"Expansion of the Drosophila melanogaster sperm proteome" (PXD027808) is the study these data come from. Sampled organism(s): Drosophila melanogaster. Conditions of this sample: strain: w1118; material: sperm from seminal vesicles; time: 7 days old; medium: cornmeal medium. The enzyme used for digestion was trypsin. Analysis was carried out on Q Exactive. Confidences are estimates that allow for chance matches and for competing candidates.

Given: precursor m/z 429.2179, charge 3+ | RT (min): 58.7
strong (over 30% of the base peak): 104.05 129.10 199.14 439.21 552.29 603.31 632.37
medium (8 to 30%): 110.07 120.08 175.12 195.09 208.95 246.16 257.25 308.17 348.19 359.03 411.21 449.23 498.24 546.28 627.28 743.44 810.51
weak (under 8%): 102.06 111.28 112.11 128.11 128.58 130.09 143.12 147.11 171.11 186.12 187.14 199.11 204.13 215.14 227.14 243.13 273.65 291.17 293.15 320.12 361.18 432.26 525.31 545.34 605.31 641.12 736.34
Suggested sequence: HGLMLMGPTGSGK
Chance of being right: 0.99
Modified residues: none; Molecular formula: C54H92N16O16S2; Calculated monoisotopic mass: 1284.6319 Da; Error: +0.0 ppm; Matched intensity: 46%; Species: Drosophila melanogaster; Measured neutral mass: 1284.632 Da; Order not fixed by the main ion series: H1-G2
Ion assignments:
M immonium	104.05
H immonium	110.07
y1-H2O	129.10
y1-NH3	130.09
y1	147.11
y2-H2O	186.12
b2	195.09
y2	204.13
y6++	273.65
y3	291.17
y7-H2O++	293.15
b3	308.17
y4	348.19
a4	411.21
b4	439.21
y5	449.23
b10++	498.24
y6	546.28
b5	552.29
y7	603.31